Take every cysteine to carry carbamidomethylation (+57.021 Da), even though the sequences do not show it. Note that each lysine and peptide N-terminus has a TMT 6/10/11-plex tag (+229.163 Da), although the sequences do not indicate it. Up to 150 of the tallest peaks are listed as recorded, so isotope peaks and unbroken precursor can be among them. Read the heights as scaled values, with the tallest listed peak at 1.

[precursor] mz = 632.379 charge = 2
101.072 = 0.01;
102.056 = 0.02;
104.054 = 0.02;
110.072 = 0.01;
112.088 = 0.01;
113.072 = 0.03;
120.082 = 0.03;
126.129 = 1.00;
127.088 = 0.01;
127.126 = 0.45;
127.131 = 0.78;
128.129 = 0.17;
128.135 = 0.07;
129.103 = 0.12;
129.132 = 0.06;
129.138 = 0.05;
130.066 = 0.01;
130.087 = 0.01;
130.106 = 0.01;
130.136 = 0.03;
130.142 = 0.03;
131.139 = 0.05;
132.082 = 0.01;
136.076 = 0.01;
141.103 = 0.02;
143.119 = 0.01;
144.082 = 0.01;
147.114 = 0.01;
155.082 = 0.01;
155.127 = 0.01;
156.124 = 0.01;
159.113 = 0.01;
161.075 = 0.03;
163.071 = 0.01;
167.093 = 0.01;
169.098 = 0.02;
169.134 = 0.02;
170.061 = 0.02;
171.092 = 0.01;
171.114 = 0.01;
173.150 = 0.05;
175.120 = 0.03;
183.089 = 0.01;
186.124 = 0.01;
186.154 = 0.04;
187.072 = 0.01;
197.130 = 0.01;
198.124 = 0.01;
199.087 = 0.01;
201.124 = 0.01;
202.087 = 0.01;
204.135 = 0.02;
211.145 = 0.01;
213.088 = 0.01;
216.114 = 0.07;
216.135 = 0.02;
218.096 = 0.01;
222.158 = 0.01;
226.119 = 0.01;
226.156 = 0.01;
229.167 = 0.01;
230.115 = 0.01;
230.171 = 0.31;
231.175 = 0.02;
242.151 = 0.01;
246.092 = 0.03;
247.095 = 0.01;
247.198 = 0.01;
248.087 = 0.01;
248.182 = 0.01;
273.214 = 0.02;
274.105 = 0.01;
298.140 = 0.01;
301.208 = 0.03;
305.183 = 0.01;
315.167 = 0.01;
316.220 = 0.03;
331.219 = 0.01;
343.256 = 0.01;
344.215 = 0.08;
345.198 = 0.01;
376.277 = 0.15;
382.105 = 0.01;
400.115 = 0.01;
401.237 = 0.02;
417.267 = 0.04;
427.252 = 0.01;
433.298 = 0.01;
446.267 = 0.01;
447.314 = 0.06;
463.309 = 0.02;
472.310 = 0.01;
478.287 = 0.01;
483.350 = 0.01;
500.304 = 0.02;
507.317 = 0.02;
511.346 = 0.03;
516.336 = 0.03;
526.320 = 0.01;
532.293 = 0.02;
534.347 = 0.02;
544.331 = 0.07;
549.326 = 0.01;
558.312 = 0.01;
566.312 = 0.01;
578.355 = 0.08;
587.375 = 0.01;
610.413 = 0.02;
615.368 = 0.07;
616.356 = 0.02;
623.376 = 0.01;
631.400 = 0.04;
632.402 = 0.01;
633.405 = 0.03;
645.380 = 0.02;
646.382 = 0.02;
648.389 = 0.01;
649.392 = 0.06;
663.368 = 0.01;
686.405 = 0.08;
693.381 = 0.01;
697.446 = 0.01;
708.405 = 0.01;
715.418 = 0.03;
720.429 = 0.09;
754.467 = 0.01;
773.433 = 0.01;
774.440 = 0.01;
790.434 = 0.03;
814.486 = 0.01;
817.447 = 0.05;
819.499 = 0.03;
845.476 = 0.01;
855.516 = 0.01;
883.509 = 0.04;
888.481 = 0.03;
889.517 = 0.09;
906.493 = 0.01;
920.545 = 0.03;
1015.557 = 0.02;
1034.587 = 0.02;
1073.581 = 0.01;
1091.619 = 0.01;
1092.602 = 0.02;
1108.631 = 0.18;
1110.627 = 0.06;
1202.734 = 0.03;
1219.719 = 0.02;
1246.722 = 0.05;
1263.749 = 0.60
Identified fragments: immonium M 104.05 | tag reporter 126.13 | tag reporter 127.13 | tag reporter 127.13 | tag reporter 128.13 | tag reporter 128.14 | tag reporter 129.13 | tag reporter 129.14 | tag reporter 130.14 | tag reporter 130.14 | tag reporter 131.14 | intact tag 230.17 | intact tag 13C 231.18 | int. VAA 242.15 | a1 316.22 | b1 344.22 | y1 376.28 | a2 417.27 | b2-H2O 427.25 | y2 447.31 | a3 516.34 | b3-H2O 526.32 | b3 544.33 | y3 578.36 | a4 587.38 | b4 615.37 | p-H2O^2+ 623.38 | y4 649.39 | b5 686.41 | y5 720.43 | b6 817.45 | y6 819.50 | b7 888.48 | y7 920.55 | p 1263.75
Leading candidate: NTVAAMAK (confident, 99%)
Modified residues: only the fixed ones
Elemental formula: C49[13C]8H100N12[15N]2O15S
Calculated monoisotopic mass: 1262.7422 Da
Backbone bonds with an ion: 7 of 7
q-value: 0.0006
Protein match: 3-hydroxyacyl-CoA dehydrogenase (H16_A1526, Q0KBG3)
Observed mass: 1262.743 Da
Stretches of unproven order: none

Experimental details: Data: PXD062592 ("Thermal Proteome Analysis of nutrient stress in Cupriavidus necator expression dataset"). In terms of species, the sample is from Cupriavidus necator H16. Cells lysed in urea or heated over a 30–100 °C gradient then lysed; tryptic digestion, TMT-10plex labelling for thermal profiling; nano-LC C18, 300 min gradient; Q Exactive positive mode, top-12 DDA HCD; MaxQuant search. Recorded for this sample: strain: H16; material: cells. Protease for the digest: trypsin. Mass spectrometer: Q Exactive. Where isotope peaks gave a fragment's charge, it was converted to its singly charged m/z.